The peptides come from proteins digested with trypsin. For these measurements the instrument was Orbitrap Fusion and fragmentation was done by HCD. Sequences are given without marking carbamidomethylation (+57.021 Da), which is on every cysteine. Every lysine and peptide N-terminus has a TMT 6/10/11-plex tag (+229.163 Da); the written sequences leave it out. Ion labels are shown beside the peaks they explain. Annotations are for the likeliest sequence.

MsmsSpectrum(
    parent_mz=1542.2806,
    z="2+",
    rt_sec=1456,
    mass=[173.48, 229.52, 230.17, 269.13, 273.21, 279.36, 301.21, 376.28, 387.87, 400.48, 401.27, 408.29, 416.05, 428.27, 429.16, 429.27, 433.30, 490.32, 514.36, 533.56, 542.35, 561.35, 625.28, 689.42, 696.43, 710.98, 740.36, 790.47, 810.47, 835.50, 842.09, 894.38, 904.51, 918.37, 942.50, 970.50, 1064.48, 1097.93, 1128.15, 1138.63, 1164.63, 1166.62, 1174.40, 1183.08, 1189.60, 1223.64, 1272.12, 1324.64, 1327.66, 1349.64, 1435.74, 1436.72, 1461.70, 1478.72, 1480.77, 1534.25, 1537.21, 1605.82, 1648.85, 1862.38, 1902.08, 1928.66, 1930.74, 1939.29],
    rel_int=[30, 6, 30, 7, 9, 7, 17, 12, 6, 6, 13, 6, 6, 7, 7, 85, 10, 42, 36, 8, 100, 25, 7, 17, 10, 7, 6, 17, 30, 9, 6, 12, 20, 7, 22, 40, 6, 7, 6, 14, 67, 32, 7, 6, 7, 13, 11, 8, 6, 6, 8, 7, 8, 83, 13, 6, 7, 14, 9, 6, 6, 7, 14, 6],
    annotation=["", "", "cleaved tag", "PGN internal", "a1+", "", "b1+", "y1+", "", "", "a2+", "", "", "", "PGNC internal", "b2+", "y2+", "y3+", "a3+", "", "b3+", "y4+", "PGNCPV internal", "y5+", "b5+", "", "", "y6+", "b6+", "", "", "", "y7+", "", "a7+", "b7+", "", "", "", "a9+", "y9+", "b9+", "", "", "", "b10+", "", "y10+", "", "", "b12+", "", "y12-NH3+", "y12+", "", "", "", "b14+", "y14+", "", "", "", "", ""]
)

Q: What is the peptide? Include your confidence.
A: {"AQLPGNCPVGPDGLPGCPYNTQAGGK": "99%"}

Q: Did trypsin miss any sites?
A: Zero.

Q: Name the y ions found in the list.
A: y1, y2, y3, y4, y5, y6, y7, y9, y10, y12 and y14.

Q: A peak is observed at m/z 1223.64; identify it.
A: m/z 1223.64 corresponds to b10+, i.e. the first 10 residues (AQLPGNCPVG), charge 1+.